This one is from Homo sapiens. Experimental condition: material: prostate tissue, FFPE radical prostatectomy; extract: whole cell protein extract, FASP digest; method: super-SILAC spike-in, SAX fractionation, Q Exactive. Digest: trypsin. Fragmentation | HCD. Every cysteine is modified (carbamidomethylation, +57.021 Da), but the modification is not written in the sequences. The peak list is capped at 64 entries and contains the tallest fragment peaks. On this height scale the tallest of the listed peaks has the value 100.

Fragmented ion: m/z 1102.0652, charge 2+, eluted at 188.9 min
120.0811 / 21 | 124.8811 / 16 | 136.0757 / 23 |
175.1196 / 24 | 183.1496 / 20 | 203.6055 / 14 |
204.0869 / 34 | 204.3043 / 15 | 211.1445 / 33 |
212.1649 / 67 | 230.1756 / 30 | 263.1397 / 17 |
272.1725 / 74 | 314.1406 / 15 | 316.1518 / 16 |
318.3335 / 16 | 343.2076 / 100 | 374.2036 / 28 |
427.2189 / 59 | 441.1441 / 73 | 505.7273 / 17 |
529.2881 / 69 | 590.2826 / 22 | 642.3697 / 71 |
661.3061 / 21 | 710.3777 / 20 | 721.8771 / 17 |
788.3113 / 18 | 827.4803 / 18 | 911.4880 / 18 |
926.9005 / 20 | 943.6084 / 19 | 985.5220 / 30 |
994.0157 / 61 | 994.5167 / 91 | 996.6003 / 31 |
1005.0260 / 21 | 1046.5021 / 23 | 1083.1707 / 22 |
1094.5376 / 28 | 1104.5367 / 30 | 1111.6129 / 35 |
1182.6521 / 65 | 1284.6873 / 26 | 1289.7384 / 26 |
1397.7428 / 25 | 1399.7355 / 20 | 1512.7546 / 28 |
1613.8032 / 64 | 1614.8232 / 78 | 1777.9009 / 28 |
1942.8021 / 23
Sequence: DTPLYTDNTAN[Deamidated]GIALLWAPR - 0.99
Molecular formula: C99H151N25O32; Theoretical neutral mass: 2202.0957 Da; Cleavages seen: 14 of 19; Protein match: Pre-mRNA-processing-splicing factor 8 (PRPF8, Q6P2Q9); Residues: 390-409; Order not shown by the fragments: D1-T2, N8-T9, G12-L15
Peak identities: 175.1196 is y1, 272.1725 is y2, 343.2076 is y3, 529.2881 is y4, 642.3697 is y5, 996.6003 is y9, 1111.6129 is y10, 1182.6521 is y11, 1397.7428 is y13, 1512.7546 is y14, 1613.8032 is y15, 994.0157 is y18²⁺, 314.1406 is b3, 427.2189 is b4, 590.2826 is b5, 985.5220 is y18-NH3²⁺, 183.1496 is internal-PL-CO, 211.1445 is internal-PL, 374.2036 is internal-PLY, 136.0757 is immonium Y, 994.5167 is y18²⁺ 13C